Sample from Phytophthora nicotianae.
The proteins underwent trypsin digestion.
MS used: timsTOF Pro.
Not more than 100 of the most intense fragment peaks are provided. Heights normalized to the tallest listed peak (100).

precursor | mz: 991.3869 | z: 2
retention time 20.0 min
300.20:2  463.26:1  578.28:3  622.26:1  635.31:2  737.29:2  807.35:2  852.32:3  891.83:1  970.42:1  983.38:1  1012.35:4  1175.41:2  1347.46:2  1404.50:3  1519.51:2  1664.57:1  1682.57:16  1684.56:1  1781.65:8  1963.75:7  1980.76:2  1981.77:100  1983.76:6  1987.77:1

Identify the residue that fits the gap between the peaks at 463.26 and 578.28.
For a gap of 115.02, the match is aspartate (D), with residue mass 115.03.

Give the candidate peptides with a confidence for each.
SLVYDGGDYC[Carbamidomethyl]DDEC[Carbamidomethyl]SAR (confidence 99%)

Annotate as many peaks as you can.
b(3): 300.20
b(4): 463.26
b(5): 578.28
y(5): 622.26
b(6): 635.31
y(6): 737.29
b(8): 807.35
y(7): 852.32
b(9): 970.42
y(8): 1012.35
y(9): 1175.41
y(11): 1347.46
y(12): 1404.50
y(13): 1519.51
y(14)-H2O: 1664.57
y(14): 1682.57
y(15): 1781.65
precursor: 1981.77